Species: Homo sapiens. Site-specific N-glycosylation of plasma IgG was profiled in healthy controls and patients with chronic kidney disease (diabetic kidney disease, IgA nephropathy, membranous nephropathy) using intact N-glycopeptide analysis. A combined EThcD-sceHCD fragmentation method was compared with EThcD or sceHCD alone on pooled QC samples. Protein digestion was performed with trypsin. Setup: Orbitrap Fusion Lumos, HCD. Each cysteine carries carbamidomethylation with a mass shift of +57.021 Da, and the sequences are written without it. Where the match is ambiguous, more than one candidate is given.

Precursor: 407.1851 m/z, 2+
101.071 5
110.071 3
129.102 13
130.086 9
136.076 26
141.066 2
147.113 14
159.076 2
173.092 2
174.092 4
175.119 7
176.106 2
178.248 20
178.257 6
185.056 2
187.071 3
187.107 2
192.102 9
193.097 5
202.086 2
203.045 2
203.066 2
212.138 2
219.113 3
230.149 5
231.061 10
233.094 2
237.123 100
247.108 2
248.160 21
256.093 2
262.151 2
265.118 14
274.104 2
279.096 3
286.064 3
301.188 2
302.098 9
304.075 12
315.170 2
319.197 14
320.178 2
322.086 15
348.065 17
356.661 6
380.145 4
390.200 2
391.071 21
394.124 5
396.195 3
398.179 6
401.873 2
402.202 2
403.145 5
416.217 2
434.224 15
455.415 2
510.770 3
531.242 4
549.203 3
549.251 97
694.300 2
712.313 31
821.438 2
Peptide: TYDDATK
Confidence: 0.99
PTMs: none
Precursor mass error: +0.5 ppm
Matched intensity: 71%
Bonds covered: 6 of 6
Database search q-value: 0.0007
Measured neutral mass: 812.356 Da
Termini: one end was not made by the enzyme
Order taken from the database: none
What each peak is:
  237.123 a2
  549.251 y5
  712.313 y6
  136.076 Imm-Y
  248.160 y2
  434.224 y4
  265.118 b2
  319.197 y3
  147.113 y1
  129.102 y1-H2O
  231.061 DD internal
  130.086 y1-NH3
  302.098 DDA internal
  398.179 p-H2O^2
  356.661 y6^2
  403.145 DDAT internal
  394.124 YDD internal
  230.149 y2-H2O
  531.242 y5-H2O
  380.145 b3
  187.071 DA internal
  279.096 YD internal
  173.092 AT internal
  301.188 y3-H2O
  247.108 b2-H2O
  159.076 DA-CO internal
  694.300 y6-H2O
  203.066 DD-CO internal
  416.217 y4-H2O